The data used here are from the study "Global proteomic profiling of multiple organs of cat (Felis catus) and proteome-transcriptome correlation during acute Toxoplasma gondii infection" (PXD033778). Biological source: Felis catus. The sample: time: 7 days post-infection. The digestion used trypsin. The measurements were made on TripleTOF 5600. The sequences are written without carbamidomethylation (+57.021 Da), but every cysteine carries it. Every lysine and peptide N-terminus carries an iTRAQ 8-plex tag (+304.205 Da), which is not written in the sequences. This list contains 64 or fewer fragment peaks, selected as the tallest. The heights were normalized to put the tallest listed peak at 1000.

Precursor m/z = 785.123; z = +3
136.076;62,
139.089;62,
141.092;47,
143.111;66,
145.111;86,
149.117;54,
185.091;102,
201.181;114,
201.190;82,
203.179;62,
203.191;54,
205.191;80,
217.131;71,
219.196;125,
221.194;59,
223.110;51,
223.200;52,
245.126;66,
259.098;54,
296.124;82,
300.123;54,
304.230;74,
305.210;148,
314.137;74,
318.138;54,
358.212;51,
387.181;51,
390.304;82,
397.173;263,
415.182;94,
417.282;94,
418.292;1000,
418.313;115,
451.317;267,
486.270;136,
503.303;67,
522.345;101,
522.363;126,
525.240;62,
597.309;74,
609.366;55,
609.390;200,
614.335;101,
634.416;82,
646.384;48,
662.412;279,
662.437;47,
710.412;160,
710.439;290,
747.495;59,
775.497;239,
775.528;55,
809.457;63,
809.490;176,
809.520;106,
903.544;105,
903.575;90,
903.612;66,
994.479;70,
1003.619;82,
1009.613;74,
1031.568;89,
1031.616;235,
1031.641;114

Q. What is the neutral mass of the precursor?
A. 2352.347 Da; that is (m/z − 1.00728) times 3.

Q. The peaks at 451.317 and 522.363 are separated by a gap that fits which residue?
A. The spacing of 71.046 matches alanine (A), whose residue mass is 71.037.

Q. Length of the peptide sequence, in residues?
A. It has 16 residues.

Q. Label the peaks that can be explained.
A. y1 = 451.32, y2 = 522.36, y3 = 609.39, y4 = 710.44, y5 = 809.49, y7 = 1009.61, b1 = 418.29, b3 = 662.41, b4 = 775.50, b5 = 903.58, b6 = 1031.62, a1 = 390.30, a3 = 634.42, a6 = 1003.62, internal-PS = 185.09, internal-PF-CO = 217.13, internal-PF = 245.13, internal-PFL = 358.21, internal-PSET = 415.18, internal-PFLQ = 486.27, cleaved tag = 305.21

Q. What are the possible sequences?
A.
* LPFLQQPSETVVTSAK (confidence 99%)

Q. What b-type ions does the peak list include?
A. b1, b3, b4, b5 and b6.

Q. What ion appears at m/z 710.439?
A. m/z 710.439 is identified as y4, representing the last 4 residues (TSAK), charge 1+.

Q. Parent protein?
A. Perilipin (PLIN5, A0ABI8AR84), residues 109 to 124.